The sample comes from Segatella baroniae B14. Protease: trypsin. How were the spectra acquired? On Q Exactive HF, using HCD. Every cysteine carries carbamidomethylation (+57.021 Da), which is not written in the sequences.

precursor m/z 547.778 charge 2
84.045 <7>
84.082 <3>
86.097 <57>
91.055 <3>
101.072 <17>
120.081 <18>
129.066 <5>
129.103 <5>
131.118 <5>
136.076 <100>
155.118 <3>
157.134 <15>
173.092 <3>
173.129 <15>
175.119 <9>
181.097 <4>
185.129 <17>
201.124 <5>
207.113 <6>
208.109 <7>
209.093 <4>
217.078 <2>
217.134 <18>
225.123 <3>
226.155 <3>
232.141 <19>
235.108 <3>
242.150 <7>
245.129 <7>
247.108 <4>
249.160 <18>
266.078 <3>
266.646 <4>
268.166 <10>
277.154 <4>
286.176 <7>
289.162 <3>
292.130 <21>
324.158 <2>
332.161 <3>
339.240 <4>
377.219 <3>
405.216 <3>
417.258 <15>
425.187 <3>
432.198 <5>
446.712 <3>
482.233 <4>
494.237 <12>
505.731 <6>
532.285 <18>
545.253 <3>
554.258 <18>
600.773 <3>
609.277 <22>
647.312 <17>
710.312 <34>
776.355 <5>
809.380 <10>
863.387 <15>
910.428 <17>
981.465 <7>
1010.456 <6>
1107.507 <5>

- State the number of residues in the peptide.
  10 residues in total.

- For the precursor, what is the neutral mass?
  From (m/z − 1.00728) × 2 we get 1093.541 Da.

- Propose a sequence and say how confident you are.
  IATVTDFDGR
Confidence: 99%
Alternative assignments: none

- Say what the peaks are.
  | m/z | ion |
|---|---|
| 86.097 | imm(L/I) |
| 120.081 | imm(F) |
| 157.134 | a2 |
| 175.119 | y1 |
| 185.129 | b2 |
| 232.141 | y2 |
| 268.166 | b3-H2O |
| 286.176 | b3 |
| 446.712 | y8-H2O++ |
| 482.233 | y9-H2O++ |
| 494.237 | y4 |
| 710.312 | y6 |
| 809.380 | y7 |
| 910.428 | y8 |
| 981.465 | y9 |

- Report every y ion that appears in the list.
  y1, y2, y4, y6, y7, y8 and y9.

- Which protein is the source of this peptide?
  TonB-dependent receptor, plug (PBR_0363, D8DY14), residues 57 to 66.

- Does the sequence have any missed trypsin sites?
  No missed sites.

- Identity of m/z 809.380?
  Ion: y7. m/z: 809.380. Corresponds to the last 7 residues (VTDFDGR), charge 1+.